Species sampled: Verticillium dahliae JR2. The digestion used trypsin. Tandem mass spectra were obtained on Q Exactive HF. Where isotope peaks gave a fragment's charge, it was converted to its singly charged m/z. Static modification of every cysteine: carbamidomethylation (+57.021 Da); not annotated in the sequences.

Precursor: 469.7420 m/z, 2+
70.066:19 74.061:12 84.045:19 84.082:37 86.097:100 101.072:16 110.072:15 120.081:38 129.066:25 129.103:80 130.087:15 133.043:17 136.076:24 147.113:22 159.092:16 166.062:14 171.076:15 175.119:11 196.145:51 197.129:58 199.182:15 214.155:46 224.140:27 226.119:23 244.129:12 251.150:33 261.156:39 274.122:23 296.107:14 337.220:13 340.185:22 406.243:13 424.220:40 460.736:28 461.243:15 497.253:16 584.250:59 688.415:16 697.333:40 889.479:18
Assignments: 147.113 y1+, 261.156 y2+, 424.220 y3+, 584.250 y4+, 697.333 y5+, 129.103 y1-H2O+, 130.087 y1-NH3+, 244.129 y2-NH3+, 224.140 b2-H2O+, 337.220 b3-H2O+, 497.253 b4-H2O+, 101.072 a1+, 214.155 a2+, 460.736 prec-H2O++, 274.122 internal LC, 84.045 imm(Q-NH3), 84.082 imm(K-NH3), 86.097 imm(L/I), 133.043 imm(C(cam)), 136.076 imm(Y)
First choice: QILCYNK [very strong, 99%]
Modifications: only the fixed ones
Precursor error: +0.3 ppm
Bonds covered: 5 of 6
Stretches of unproven order: Q1-I2